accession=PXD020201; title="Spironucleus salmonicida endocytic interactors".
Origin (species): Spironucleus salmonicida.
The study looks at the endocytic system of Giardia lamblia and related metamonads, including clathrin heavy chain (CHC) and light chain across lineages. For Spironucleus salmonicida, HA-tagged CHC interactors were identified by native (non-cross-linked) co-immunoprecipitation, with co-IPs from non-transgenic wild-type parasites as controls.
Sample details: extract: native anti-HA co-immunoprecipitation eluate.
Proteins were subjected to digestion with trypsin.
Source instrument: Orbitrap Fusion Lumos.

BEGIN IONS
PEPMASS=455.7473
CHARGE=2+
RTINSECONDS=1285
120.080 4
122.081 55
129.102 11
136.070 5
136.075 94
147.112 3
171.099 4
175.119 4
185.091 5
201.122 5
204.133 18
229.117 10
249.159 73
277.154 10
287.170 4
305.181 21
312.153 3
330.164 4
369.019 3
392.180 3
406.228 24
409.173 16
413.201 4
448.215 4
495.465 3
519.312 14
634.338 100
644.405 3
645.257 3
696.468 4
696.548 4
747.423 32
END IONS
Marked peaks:
* 147.112 = y1
* 204.133 = y2
* 305.181 = y3
* 406.228 = y4
* 519.312 = y5
* 634.338 = y6
* 747.423 = y7
* 277.154 = b2
* 392.180 = b3
* 129.102 = y1-18
* 287.170 = y3-18
* 249.159 = a2
* 201.122 = internal-LD-28
* 229.117 = internal-LD
* 312.153 = internal-DIT-18
* 330.164 = internal-DIT
* 136.075 = imm Y
Sequence: YLDITTGK
P(correct): 99%
Modifications: none; Elemental formula: C41H67N9O14; Theoretical neutral mass: 909.4807 Da; Mass error: -0.8 ppm; Backbone bonds with an ion: 7 of 7; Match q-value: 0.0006; Protein match: Uncharacterized protein (SS50377_12628, V6LRV8); Location: 488-495; Protein's organism: Spironucleus salmonicida